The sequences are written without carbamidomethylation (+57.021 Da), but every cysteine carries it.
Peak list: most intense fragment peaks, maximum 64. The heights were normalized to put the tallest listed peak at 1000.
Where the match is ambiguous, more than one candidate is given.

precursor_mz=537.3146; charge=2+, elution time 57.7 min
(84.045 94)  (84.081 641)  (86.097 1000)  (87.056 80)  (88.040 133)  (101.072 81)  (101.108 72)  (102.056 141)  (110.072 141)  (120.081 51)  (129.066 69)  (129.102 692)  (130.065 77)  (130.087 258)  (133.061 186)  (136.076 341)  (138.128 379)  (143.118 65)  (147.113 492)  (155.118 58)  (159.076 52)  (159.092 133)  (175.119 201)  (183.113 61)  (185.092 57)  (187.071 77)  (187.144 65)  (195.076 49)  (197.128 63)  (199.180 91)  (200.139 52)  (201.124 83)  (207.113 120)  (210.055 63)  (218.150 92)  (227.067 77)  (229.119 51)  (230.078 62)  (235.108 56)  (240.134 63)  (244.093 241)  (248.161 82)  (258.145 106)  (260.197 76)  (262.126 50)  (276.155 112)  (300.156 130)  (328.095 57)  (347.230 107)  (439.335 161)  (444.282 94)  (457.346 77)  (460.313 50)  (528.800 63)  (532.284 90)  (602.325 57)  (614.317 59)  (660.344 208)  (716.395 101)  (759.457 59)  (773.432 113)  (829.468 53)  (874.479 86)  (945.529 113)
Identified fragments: 147.113 -> y1; 260.197 -> y2; 347.230 -> y3; 460.313 -> y4; 759.457 -> y7; 874.479 -> y8; 945.529 -> y9; 200.139 -> b2; 614.317 -> b6; 129.102 -> y1-H2O; 130.087 -> y1-NH3; 183.113 -> b2-NH3; 101.108 -> a1; 528.800 -> prec-NH3(2+); 244.093 -> internal AN(deam)G; 300.156 -> internal GEI; 84.045 -> immonium E-H2O; 84.081 -> immonium K-NH3; 86.097 -> immonium L/I; 102.056 -> immonium E
Candidate peptides:
#1 KAN(deam)GEILSIK: 98%
Calculated monoisotopic mass: 1072.6128 Da
Precursor mass error: +1.7 ppm
Backbone bonds with an ion: 7 of 9
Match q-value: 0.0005
From protein: Large ribosomal subunit protein eL20 (rpl-18A, O44480)
Species: Caenorhabditis elegans
Neutral mass: 1072.615 Da

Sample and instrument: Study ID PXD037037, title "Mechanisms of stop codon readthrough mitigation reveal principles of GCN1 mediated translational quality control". Species listed for the study: Caenorhabditis elegans and Homo sapiens. Cleaved with trypsin. Data were collected with HCD fragmentation on Q Exactive HF.